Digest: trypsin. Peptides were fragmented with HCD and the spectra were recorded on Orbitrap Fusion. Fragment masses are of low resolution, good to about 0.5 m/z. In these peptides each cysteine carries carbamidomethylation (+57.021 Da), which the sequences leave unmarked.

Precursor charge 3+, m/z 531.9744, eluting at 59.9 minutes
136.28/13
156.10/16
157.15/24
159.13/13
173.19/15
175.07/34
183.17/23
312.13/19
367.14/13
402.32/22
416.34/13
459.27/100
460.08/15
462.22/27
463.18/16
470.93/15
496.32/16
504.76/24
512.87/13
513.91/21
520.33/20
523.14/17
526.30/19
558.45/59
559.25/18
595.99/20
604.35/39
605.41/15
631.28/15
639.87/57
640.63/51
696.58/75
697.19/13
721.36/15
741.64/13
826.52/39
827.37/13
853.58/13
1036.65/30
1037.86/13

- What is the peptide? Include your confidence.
  1. SDLSRPLGPLVGAVGR, very strong, 99%

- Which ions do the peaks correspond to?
  402.32 is y4, 459.27 is y5, 558.45 is y6, 639.87 is y13 2+, 696.58 is y14 2+, 826.52 is b8, 462.22 is b9 2+, 1036.65 is b10, 157.15 is y1-H2O, 175.07 is y1 or a2, 526.30 is prec-H2O 3+, 460.08 is y5 iso1, 559.25 is y6 iso1, 827.37 is b8 iso1